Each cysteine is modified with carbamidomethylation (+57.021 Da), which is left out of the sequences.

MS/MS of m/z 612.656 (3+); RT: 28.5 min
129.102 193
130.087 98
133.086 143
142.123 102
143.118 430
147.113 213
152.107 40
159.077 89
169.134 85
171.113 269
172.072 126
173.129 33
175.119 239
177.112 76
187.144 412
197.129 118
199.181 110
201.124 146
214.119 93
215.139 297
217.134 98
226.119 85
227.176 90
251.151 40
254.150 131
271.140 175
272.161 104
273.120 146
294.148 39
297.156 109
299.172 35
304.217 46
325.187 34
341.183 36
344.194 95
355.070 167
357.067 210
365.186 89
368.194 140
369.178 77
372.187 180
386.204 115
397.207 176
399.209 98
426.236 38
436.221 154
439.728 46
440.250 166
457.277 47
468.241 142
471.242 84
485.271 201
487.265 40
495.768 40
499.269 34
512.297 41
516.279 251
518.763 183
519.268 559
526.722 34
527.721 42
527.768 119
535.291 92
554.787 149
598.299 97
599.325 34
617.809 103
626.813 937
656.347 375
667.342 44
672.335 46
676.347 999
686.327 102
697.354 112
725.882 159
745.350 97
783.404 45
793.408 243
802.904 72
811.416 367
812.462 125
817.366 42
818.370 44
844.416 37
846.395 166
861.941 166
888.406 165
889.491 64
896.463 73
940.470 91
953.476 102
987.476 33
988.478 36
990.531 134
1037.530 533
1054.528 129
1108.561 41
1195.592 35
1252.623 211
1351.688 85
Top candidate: LTGNVVGSAPFHGSISHR - very high, 99%
PTMs: none; Molecular formula: C80H126N26O24; Monoisotopic mass: 1834.9438 Da; Organism: Cupriavidus necator; Order not fixed by the main ion series: S16-H17
Matched peaks: 175.12 (y1), 399.21 (y3), 512.30 (y4), 599.33 (y5), 656.35 (y6), 793.41 (y7), 397.21 (y7 2+), 940.47 (y8), 1037.53 (y9), 519.27 (y9 2+), 1108.56 (y10), 554.79 (y10 2+), 1195.59 (y11), 598.30 (y11 2+), 1252.62 (y12), 626.81 (y12 2+), 1351.69 (y13), 676.35 (y13 2+), 725.88 (y14 2+), 811.42 (y16 2+), 861.94 (y17 2+), 215.14 (b2), 272.16 (b3), 386.20 (b4), 485.27 (b5), 617.81 (y12-H2O 2+), 667.34 (y13-H2O 2+), 802.90 (y16-NH3 2+), 197.13 (b2-H2O), 254.15 (b3-H2O), 368.19 (b4-H2O), 369.18 (b4-NH3), 468.24 (b5-NH3), 187.14 (a2), 457.28 (a5), 159.08 (internal-TG), 172.07 (internal-GN), 173.13 (internal-SI-CO), 201.12 (internal-SI), 214.12 (internal-NV), 271.14 (internal-GNV), 273.12 (internal-TGN), 372.19 (internal-TGNV)
Another precursor seems to contribute: AVTGTM(ox)LVAAM(ox)K, charge 2, m/z 612.82; its peaks: 147.11 (y1), 171.11 (b2), 294.15 (y2), 365.19 (y3), 436.22 (y4), 535.29 (y5), 896.46 (y8), 953.48 (y9), 1054.53 (y10)

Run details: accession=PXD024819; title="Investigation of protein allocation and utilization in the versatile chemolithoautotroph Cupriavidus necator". Taxonomy: Cupriavidus necator H16. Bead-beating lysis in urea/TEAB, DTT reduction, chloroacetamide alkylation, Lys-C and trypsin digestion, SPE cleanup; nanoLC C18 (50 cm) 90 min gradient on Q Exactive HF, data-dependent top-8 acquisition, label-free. Sample conditions: strain: H16 (DSM 428); genome: GCA_000009285.2; material: whole cells; setting: chemostat steady state; medium: minimal medium, ammonium limitation (fructose carbon source); dilution rate: 0.25 per hour. The proteins underwent trypsin digestion. Note that the data were acquired on Q Exactive HF with HCD fragmentation.